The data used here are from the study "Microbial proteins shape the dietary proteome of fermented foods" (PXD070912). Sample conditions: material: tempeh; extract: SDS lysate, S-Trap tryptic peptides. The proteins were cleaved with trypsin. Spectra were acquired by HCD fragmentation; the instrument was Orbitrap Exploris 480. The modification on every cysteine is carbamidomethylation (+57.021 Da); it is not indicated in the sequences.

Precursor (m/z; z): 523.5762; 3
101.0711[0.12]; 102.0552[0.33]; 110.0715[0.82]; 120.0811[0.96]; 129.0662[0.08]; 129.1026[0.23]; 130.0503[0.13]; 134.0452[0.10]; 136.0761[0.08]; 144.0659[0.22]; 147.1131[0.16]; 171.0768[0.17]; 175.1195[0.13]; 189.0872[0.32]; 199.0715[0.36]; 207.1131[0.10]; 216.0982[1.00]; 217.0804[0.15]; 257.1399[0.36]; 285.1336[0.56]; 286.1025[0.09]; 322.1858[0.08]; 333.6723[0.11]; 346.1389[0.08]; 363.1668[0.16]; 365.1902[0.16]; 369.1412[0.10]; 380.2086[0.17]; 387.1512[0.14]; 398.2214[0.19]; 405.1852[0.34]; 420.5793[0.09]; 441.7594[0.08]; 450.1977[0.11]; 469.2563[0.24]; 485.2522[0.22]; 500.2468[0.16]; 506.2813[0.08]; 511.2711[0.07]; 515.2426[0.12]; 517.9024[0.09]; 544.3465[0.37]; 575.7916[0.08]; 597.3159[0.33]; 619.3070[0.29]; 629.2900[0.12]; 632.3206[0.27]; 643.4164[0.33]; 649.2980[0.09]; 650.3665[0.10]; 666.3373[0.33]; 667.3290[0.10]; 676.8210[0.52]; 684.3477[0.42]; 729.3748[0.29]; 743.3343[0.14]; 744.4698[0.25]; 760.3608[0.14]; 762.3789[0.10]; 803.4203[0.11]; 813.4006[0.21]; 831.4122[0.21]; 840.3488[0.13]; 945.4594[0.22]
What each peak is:
| m/z | ion |
|---|---|
| 175.1195 | y1 |
| 322.1858 | y2 |
| 650.3665 | y5 |
| 511.2711 | y8++ |
| 575.7916 | y9++ |
| 619.3070 | y10++ |
| 676.8210 | y11++ |
| 217.0804 | b2 |
| 199.0715 | b2-H2O |
| 189.0872 | a2 |
| 517.9024 | prec-NH3+++ |
| 102.0552 | imm E |
| 120.0811 | imm F |
Top hit: DTDSEEELKEAFR - 0.99
Elemental formula: C65H101N17O28
Calculated monoisotopic mass: 1567.7002 Da
Error: +4.2 ppm
Share of listed intensity explained: 24%
Bonds covered: 7 of 12
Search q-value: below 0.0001
Order not fixed by the main ion series: D1-T2, E6-L8, K9-A11